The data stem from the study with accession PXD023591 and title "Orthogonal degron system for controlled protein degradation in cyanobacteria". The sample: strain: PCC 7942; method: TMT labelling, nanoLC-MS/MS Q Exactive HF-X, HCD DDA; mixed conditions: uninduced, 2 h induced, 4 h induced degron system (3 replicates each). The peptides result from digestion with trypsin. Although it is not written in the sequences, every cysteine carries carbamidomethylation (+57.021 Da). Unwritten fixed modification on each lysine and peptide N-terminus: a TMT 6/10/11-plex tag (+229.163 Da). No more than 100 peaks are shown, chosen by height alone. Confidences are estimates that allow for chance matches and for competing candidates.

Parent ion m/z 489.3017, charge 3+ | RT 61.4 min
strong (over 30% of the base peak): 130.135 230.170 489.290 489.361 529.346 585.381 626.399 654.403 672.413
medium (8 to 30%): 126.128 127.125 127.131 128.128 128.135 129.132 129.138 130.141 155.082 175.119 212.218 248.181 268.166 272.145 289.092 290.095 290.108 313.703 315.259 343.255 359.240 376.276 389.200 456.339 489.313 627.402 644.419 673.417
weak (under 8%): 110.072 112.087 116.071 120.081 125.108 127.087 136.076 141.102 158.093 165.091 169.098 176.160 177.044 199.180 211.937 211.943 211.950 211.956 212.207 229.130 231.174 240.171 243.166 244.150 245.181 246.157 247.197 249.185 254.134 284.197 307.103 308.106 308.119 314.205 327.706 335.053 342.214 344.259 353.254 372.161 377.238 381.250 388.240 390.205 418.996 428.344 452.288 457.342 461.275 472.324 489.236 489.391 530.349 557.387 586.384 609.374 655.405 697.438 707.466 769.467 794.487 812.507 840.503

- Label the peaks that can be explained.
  {"175.119": "y1 +R", "246.157": "y2 +A", "359.240": "y3 +I", "472.324": "y4 +I", "529.346": "y5 +G", "626.399": "y6 +P", "313.703": "y6++", "697.438": "y7 +A", "794.487": "y8 +P", "343.255": "b1 +L", "456.339": "b2 +I", "585.381": "b3 +E", "672.413": "b4 +S", "769.467": "b5 +P", "840.503": "b6 +A", "158.093": "y1-NH3", "229.130": "y2-NH3", "342.214": "y3-NH3", "609.374": "y6-NH3", "654.403": "b4-H2O", "315.259": "a1", "428.344": "a2", "557.387": "a3", "644.419": "a4", "812.507": "a6", "127.087": "internal PG-CO", "141.102": "internal PA-CO", "155.082": "internal PG", "169.098": "internal PA", "268.166": "internal PGI", "284.197": "internal GII", "381.250": "internal PGII", "452.288": "internal PGIIA", "112.087": "immonium R-NH3", "230.170": "intact tag", "126.128": "reporter ion", "127.125": "reporter ion", "127.131": "reporter ion", "128.128": "reporter ion", "128.135": "reporter ion", "129.132": "reporter ion", "129.138": "reporter ion", "130.135": "reporter ion", "130.141": "reporter ion", "231.174": "intact tag isotope", "314.205": "y6++ isotope", "344.259": "b1 isotope", "457.342": "b2 isotope", "530.349": "y5 isotope", "586.384": "b3 isotope", "627.402": "y6 isotope", "655.405": "b4-H2O isotope", "673.417": "b4 isotope"}

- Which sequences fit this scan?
  * LIESPAPGIIAR [0.99]

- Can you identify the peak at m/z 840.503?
  Peak at m/z 840.503, assigned b6: the first 6 residues (LIESPA), charge 1+.